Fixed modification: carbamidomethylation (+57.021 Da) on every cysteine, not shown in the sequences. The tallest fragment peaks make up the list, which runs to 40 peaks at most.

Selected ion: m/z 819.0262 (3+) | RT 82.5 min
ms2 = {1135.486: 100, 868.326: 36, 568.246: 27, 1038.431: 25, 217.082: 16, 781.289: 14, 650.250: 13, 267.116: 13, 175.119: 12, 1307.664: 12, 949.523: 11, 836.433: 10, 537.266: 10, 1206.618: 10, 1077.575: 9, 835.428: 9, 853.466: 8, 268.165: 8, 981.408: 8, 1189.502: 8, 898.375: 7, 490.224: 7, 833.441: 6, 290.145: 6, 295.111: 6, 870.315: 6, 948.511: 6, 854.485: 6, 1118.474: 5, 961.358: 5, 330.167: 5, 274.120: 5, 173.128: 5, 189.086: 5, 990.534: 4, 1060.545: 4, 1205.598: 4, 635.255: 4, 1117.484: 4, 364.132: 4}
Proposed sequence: MYSVNGYTFGSLPGLSMCAEDR
Estimated probability: 90%
Chemical formula: C105H159N27O35S3 | Monoisotopic mass: 2454.0654 Da | Precursor error: -3.5 ppm | Backbone bonds with an ion: 10 of 21 | From protein: Ceruloplasmin (CP, P00450) | Position in protein: 259-280 | Neutral mass: 2454.057 Da | Residues whose order the peaks leave open: M1-Y2, S3-L12, A19-E20
Peak labels:
1135.49 y10
868.33 y7
568.25 y10++
1038.43 y9
781.29 y6
650.25 y5
267.12 a2
175.12 y1
268.17 int. LPG
981.41 y8
1189.50 b11-H2O
898.38 b8-H2O
490.22 y4
290.15 y2
295.11 b2
364.13 b3-H2O

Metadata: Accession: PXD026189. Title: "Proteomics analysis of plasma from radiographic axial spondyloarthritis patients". Species: Homo sapiens. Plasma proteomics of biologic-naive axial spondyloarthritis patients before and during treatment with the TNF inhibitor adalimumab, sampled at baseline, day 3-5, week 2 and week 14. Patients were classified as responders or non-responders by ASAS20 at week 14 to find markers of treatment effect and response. Conditions of this sample: material: depleted plasma; treatment: adalimumab; clinical group: axial spondyloarthritis, non-responder. Enzyme: trypsin. The instrument used was Q Exactive HF.